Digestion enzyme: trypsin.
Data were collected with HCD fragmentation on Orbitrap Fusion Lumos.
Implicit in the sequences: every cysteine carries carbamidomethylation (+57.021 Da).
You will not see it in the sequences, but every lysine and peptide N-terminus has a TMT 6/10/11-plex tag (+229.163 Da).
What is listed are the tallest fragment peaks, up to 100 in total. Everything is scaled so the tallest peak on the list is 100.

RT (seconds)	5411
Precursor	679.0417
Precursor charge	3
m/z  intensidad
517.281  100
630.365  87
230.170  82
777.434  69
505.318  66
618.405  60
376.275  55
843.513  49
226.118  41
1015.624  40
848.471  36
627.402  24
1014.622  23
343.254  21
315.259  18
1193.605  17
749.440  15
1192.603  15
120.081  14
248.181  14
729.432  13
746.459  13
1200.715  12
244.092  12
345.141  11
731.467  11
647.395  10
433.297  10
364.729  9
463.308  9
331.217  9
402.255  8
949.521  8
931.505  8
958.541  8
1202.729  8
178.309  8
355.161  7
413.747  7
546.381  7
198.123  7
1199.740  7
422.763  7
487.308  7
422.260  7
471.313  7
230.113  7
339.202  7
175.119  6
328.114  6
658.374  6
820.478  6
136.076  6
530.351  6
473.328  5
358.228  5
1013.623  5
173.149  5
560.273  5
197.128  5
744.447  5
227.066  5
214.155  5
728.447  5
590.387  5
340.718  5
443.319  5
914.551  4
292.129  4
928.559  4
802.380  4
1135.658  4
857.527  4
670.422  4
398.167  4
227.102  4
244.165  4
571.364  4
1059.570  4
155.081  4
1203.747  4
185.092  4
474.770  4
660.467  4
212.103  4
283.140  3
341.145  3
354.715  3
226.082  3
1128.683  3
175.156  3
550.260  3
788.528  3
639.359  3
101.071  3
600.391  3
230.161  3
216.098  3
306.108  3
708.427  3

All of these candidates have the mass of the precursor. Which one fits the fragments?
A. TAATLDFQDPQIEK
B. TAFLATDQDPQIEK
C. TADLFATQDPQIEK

Answer: C
The b and y ion matches total 11 for A, 11 for B and 15 for C.

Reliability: confident
Fragment matches:
immonium Q	101.071
immonium F	120.081
internal PQ-CO	198.123
internal TQ-H2O	212.103
internal QD-CO	216.098
internal PQ	226.118
internal TQ	230.113
intact tag	230.170
internal QD	244.092
b1	331.217
internal PQI	339.202
internal QDP	341.145
internal TQD	345.141
y4-H2O++	364.729
y1	376.275
b2	402.255
y5-NH3++	413.747
y5++	422.260
y5++ isotope	422.763
y2-H2O	487.308
y2	505.318
b3	517.281
y3-H2O	600.391
y3	618.405
b4	630.365
y4-H2O	728.447
y4-NH3	729.432
y4	746.459
a5	749.440
b5	777.434
a6	820.478
y5	843.513
b6	848.471
b7-H2O	931.505
b7	949.521
y6	958.541
b8-H2O	1059.570
b9	1192.603
b9 isotope	1193.605